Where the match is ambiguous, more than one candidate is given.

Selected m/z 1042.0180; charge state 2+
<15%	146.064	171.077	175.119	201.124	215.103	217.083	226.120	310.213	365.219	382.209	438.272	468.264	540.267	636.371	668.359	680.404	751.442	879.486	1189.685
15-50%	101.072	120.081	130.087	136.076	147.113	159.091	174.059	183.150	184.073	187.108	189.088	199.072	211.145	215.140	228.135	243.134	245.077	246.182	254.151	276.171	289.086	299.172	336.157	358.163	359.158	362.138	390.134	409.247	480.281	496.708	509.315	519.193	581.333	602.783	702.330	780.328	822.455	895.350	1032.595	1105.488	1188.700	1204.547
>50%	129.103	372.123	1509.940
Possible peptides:
#1 (ac)-MDTFKDDPLVQAVTAYVK (prob. 90%)
Modifications: acetylation on the N-terminus
Formula: C94H147N21O30S
Calculated mass: 2082.0343 Da
Precursor error: -6.2 ppm
Matched intensity: 68%
Bonds covered: 14 of 17
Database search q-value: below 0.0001
From protein: HD domain-containing protein (NCU01340, Q1K7T6)
Species: Neurospora crassa
Precursor neutral mass: 2082.021 Da
Order not shown by the fragments: F4-D6, P8-L9
Labelled peaks: 147.11 y1, 246.18 y2, 409.25 y3, 480.28 y4, 581.33 y5, 680.40 y6, 751.44 y7, 879.49 y8, 1188.70 y11, 174.06 b1, 289.09 b2, 390.13 b3, 780.33 b6, 895.35 b7, 1105.49 b9, 1204.55 b10, 602.78 b10^2+, 702.33 b12^2+, 129.10 y1-18, 130.09 y1-17, 372.12 b3-18, 519.19 b4-18, 146.06 a1, 362.14 a3, 183.15 int. PL-28, 189.09 int. DT-28, 199.07 int. DT-18, 201.12 int. VT, 211.15 int. PL, 217.08 int. DT, 228.14 int. VQ, 276.17 int. FK, 299.17 int. VQA, 310.21 int. PLV, 336.16 int. TAY, 359.16 int. KDD, 438.27 int. PLVQ, 101.07 Q immonium, 120.08 F immonium, 136.08 Y immonium

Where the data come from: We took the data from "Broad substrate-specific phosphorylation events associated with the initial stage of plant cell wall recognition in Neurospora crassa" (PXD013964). Organism(s): Neurospora crassa. Recorded for this sample: strain: FGSC 2489; genotype: wild type; medium: Vogel's salts, pre-grown on 2% sucrose; treatment: cellobiose; dose: 0.5%; time: 2 minute. Cleavage enzyme: trypsin. The mass spectrometer used for acquisition was Q Exactive.